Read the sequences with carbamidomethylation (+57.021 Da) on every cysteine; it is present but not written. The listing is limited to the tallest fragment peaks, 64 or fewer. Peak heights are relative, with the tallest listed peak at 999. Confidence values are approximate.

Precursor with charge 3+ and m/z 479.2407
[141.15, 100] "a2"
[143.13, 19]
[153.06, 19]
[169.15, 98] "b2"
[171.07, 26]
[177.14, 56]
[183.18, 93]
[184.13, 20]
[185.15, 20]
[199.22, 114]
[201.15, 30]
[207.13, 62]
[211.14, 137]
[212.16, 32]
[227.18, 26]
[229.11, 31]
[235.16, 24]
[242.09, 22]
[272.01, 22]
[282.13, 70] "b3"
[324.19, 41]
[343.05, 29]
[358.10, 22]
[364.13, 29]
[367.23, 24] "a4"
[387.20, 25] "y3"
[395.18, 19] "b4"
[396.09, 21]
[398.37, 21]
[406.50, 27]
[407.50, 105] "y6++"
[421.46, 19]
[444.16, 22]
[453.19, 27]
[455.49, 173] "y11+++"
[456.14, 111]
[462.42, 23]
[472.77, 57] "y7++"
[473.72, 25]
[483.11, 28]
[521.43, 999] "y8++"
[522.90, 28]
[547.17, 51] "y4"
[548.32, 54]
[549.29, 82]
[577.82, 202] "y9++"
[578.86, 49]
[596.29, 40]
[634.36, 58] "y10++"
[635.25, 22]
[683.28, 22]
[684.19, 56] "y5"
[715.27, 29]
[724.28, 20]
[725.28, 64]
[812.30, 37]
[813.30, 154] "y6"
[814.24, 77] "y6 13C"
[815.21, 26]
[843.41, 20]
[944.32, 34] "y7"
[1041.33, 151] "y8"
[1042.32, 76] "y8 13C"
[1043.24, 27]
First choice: APLIPMEHCTTR(+10) - very high, 99%
PTMs: a heavy SILAC label on R12
Error: +1.1 ppm
Share of listed intensity explained: 60%
Bonds covered: 9 of 11
Neutral mass: 1434.700 Da
Residues the ladder does not order: T10-R12

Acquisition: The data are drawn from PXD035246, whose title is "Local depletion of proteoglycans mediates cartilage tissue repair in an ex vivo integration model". The sample derives from Sus scrofa domesticus. Porcine articular cartilage explants were injured (cut) or left uninjured and cultured to study how damaged cartilage surfaces integrate. Newly synthesized proteins were labelled by pulsed SILAC (heavy arginine and lysine for 7 days after a light pre-culture) and the integration tissue was analysed by proteomics. Experimental condition: material: articular cartilage explant; medium: SILAC DMEM with 10% dialyzed FBS, heavy arginine and lysine. Enzymatic digestion was performed using trypsin. The instrument in this experiment was Orbitrap Fusion Lumos; ions were fragmented by HCD. Fragment tolerance: 0.5 m/z.